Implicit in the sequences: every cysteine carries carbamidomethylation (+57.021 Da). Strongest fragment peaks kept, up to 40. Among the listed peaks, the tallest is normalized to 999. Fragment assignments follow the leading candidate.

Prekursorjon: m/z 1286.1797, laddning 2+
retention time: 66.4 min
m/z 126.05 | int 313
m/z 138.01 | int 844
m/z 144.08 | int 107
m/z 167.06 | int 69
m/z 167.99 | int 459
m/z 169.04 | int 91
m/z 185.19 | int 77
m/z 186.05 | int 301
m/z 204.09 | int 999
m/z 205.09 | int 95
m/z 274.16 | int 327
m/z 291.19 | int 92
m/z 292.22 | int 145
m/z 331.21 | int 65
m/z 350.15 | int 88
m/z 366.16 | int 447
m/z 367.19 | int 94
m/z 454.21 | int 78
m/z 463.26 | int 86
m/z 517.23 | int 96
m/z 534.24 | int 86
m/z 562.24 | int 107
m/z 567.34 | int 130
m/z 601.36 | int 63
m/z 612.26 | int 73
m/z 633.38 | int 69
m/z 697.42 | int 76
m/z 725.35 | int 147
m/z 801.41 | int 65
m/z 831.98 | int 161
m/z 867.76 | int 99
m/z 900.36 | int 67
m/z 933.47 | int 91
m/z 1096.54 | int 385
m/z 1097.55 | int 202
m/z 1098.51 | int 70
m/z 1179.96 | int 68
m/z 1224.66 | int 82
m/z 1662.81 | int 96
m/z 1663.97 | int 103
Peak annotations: a2 at 185.19, y3-NH3 at 274.16, y3 at 291.19, y4 at 454.21, a4 at 463.26, a5 at 534.24, b5 at 562.24, y5 at 601.36, a6 at 697.42, b6 at 725.35, y7 at 801.41, y15²⁺ at 831.98, y16²⁺ at 867.76, y8 at 900.36, y10 at 1096.54, y10 13C at 1097.55, y21²⁺ at 1179.96, y11 at 1224.66, y15 at 1662.81, y15 13C at 1663.97
Best hit: LVYDAYLAPNNLKPVVAEFYGSK (99%)
Share of listed intensity explained: 35%
Bond coverage: 12 of 22
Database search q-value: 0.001
Observed mass: 2570.345 Da
Peptide ends: one end was not made by the enzyme

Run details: The sample material stems from Homo sapiens. Recorded for this sample: material: cerebrospinal fluid. Digested with trypsin. The spectra come from Orbitrap Fusion Lumos, and fragmentation was by HCD. Fragments were measured at unit resolution, so match them within 0.5 m/z.